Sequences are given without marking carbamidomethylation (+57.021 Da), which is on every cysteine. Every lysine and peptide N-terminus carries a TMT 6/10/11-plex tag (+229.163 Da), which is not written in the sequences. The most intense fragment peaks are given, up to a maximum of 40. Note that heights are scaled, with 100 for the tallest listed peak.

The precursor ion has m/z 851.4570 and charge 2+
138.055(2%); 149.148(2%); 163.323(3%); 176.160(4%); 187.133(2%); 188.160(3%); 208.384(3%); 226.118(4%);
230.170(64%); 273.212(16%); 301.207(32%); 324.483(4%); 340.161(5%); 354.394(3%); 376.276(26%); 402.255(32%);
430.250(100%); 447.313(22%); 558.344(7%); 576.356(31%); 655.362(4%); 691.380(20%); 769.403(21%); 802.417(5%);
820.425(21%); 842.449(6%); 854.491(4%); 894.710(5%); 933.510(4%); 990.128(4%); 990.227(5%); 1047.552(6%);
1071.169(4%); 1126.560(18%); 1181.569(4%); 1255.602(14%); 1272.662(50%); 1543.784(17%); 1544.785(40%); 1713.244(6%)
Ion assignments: 226.118 internal-PQ; 230.170 whole tag; 273.212 a1; 301.207 b1; 340.161 internal-PQN; 376.276 y1; 402.255 a2; 430.250 b2; 447.313 y2; 558.344 y3-H2O; 576.356 y3; 655.362 b4; 691.380 y4; 769.403 b5; 802.417 y5-H2O; 820.425 y5; 842.449 parent-H2O++; 933.510 y6; 1047.552 y7; 1126.560 b8; 1255.602 b9; 1272.662 y9
Candidate: AEPQNIEDEAK
Confidence in the match: 99%
Modified residues: only the fixed ones | Precursor mass error: +0.5 ppm | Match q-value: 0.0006 | Protein: Aspartyl/asparaginyl beta-hydroxylase (ASPH, Q12797) | Residues: 138-148 | Organism: Homo sapiens | Observed mass: 1700.899 Da | Peptide ends: one end was not made by the enzyme

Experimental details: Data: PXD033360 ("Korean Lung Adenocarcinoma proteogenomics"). Sample source (organism): Homo sapiens. The sample: material: lung tissue; clinical group: never-smoker lung adenocarcinoma without EGFR or ALK alteration; extract: tryptic peptides, high-pH reversed-phase fraction, global proteome; fraction: 4. Protein digestion was performed with trypsin. Data were collected with HCD fragmentation on Q Exactive.